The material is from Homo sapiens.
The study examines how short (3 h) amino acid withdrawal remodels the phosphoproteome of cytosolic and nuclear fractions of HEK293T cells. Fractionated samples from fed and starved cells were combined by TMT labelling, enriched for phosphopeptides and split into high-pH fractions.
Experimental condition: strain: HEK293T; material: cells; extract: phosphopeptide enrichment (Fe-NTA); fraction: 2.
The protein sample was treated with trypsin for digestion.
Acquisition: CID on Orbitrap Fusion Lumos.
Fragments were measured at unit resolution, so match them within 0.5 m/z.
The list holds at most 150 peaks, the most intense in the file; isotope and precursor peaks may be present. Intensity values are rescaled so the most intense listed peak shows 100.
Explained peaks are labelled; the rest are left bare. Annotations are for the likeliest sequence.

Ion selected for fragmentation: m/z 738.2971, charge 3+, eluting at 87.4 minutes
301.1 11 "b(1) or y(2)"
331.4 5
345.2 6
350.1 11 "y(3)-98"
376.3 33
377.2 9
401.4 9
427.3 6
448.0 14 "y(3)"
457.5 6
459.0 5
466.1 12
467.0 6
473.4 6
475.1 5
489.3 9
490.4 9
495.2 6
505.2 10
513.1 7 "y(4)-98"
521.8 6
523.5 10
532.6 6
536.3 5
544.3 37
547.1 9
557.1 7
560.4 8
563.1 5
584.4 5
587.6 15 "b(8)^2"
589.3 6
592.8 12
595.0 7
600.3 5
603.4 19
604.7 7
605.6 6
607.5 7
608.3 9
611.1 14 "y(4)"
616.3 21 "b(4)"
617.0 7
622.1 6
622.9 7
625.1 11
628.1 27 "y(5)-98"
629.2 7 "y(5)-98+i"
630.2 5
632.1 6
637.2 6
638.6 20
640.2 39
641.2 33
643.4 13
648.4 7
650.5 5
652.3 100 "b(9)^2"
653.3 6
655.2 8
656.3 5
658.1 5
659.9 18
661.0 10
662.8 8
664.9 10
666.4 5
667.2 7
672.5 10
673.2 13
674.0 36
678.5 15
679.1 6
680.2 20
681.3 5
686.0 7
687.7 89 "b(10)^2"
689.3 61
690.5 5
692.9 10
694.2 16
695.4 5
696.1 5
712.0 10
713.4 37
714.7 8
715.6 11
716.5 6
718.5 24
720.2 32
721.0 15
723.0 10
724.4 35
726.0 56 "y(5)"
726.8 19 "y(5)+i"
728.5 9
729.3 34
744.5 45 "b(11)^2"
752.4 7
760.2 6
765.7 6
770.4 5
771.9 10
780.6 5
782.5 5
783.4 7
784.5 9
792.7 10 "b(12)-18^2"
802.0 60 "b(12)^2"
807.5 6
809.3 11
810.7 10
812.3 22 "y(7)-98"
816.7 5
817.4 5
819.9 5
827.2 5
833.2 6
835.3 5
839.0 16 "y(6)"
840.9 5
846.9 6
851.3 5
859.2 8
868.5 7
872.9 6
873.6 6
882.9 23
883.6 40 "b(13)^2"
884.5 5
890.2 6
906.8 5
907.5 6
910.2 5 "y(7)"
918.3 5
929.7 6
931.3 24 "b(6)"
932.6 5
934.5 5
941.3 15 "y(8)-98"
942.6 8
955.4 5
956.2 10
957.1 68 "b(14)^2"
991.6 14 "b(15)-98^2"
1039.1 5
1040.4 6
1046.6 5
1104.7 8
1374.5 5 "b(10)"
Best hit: (+229.16)-AEGEWEDQEALDYFS(+79.97)D, fairly confident
Modified residues: a TMT 6/10/11-plex tag on the N-terminus and phosphorylation on S15
Calculated mass: 2211.8724 Da
Backbone bonds with an ion: 9 of 15
Protein: Bcl-2-associated transcription factor 1 (BCLAF1, Q9NYF8)